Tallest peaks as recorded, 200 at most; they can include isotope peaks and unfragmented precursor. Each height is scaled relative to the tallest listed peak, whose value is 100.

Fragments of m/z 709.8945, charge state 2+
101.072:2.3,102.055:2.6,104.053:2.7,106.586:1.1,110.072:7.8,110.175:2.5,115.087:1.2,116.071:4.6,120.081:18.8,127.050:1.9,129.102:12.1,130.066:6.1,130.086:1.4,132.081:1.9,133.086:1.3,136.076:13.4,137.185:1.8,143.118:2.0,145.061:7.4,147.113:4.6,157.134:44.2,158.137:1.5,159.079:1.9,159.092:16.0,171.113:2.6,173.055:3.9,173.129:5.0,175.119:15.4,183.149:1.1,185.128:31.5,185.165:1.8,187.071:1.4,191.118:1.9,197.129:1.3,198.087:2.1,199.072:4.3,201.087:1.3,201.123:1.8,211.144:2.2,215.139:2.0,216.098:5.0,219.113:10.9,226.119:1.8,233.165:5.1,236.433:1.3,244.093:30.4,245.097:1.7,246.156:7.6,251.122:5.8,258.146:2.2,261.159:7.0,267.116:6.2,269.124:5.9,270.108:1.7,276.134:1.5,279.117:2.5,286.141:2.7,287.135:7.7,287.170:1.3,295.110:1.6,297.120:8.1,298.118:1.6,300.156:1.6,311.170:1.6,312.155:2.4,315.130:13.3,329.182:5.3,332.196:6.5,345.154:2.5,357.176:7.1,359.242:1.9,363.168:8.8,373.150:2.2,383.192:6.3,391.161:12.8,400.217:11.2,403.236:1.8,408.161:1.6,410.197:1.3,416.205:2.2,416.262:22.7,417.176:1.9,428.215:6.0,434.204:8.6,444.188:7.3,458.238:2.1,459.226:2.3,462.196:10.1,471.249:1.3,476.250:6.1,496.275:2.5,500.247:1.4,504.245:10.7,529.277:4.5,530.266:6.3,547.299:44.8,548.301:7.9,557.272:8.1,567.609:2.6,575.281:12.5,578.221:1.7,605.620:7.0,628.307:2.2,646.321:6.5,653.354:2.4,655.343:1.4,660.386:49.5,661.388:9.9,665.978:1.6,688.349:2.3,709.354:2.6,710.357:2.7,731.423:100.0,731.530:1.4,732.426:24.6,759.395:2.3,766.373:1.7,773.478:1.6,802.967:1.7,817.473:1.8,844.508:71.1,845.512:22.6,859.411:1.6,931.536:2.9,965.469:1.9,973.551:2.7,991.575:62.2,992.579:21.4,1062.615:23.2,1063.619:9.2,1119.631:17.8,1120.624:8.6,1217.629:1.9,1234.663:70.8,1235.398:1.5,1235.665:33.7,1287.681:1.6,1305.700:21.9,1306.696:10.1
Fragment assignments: 175.119 is y1+ | 246.156 is y2+ | 359.242 is y3+ | 416.262 is y4+ | 547.299 is y5+ | 660.386 is y6+ | 731.423 is y7+ | 844.508 is y8+ | 991.575 is y9+ | 1062.615 is y10+ | 1119.631 is y11+ | 1234.663 is y12+ | 1305.700 is y13+ | 653.354 is y13++ | 185.128 is b2+ | 300.156 is b3+ | 357.176 is b4+ | 428.215 is b5+ | 575.281 is b6+ | 759.395 is b8+ | 1217.629 is y12-NH3+ | 557.272 is b6-H2O+ | 157.134 is a2+ | 329.182 is a4+ | 400.217 is a5+ | 143.118 is GL-CO internal | 145.061 is N[+0.9840]G-CO internal | 171.113 is GL internal | 173.055 is N[+0.9840]G internal | 187.071 is AN[+0.9840] internal | 191.118 is AF-CO internal | 219.113 is AF internal | 233.165 is FL-CO internal | 244.093 is AN[+0.9840]G internal | 261.159 is FL internal | 276.134 is GAF internal | 315.130 is AN[+0.9840]GA internal | 332.196 is AFL internal | 391.161 is N[+0.9840]GAF internal | 403.236 is AFLA internal | 104.053 is immonium M | 120.081 is immonium F | 158.137 is a2+ isotope | 245.097 is AN[+0.9840]G internal isotope | 548.301 is y5+ isotope | 661.388 is y6+ isotope | 732.426 is y7+ isotope | 845.512 is y8+ isotope | 992.579 is y9+ isotope | 1063.619 is y10+ isotope | 1235.665 is y12+ isotope | 1306.696 is y13+ isotope
ID: IAN[+0.9840]GAFLAIMGLAR 99%
Modifications: deamidation on N3; Calculated mass: 1417.7752 Da; Precursor mass error: -0.5 ppm; Intensity explained: 74%; Bonds covered: 13 of 13; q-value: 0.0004; Source protein: Lipid A biosynthesis acyltransferase (Pden_1273, A1B1I4); Species: Paracoccus denitrificans

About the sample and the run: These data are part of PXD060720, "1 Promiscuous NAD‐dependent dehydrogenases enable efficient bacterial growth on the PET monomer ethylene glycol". The origin of the sample is Paracoccus denitrificans SD1. Experimental condition: material: cells. Cleavage enzyme: trypsin. Spectra were recorded on Orbitrap Exploris 480 using HCD fragmentation.